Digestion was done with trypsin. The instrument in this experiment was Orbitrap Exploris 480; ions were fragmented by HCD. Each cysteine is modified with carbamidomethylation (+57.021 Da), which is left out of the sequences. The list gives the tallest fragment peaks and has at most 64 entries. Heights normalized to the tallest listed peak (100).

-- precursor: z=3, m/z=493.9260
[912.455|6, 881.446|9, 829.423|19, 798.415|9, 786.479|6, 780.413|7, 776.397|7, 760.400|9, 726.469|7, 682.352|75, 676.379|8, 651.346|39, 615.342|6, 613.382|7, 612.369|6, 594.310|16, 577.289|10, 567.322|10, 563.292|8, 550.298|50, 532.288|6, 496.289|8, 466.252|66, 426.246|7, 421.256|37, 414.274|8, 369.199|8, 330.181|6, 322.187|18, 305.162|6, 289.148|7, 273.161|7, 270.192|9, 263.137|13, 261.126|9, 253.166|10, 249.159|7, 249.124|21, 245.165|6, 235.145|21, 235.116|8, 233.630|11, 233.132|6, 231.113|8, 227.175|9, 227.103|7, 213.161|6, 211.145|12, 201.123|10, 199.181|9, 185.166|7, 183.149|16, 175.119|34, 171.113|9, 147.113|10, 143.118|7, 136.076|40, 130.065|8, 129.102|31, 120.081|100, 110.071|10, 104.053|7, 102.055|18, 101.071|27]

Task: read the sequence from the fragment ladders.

The precursor is at m/z 493.9260, its charge is 3+, and its neutral mass is 1478.756 Da.

We read the y series from the C-terminus, starting from water plus a proton (19.018):
y1 175.119: +156.101 = R
y2 322.187: +147.068 = F
y3 421.256: +99.069 = V
y4 550.298: +129.042 = E
y5 651.346: +101.048 = T
y6 798.415: +147.069 = F
Interval from the last y ion to the full peptide (MH+): 681.35 = residues not identified by this step

b series, N-terminal end first, starting from the mass of a proton (1.007):
b2 270.192: +269.185 = possibly L/I + R
b4 496.289: +226.097 = possibly E + P
b5 567.322: +71.033 = A
b6 682.352: +115.030 = D
b7 829.423: +147.071 = F

Result: <269.185><226.097>ADFTEVFR, incomplete where a mass is shown.

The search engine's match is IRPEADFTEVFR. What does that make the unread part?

- IR: calculated 269.185, observed 269.185
- PE: calculated 226.095, observed 226.097
Its calculated mass is 1478.752 Da, and the precursor gives 1478.756.

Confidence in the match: confident, 99%
Fragment ions:
- immonium E, 102.06
- immonium F, 120.08
- y1, 175.12
- PE internal, 227.10
- FT-H2O internal, 231.11
- FT internal, 249.12
- b2-NH3, 253.17
- b2, 270.19
- y2-NH3, 305.16
- y2, 322.19
- y3, 421.26
- b4, 496.29
- y4-H2O, 532.29
- y4, 550.30
- b5, 567.32
- y5, 651.35
- b6, 682.35
- y6, 798.42
- b7, 829.42
- b8-H2O, 912.46
Probable co-eluting peptide: VYLPHPEILESVQPGHR, charge 4, m/z 493.52; its peaks: b2 263.14, y3 369.20, y4 466.25, y5 594.31, y7 780.41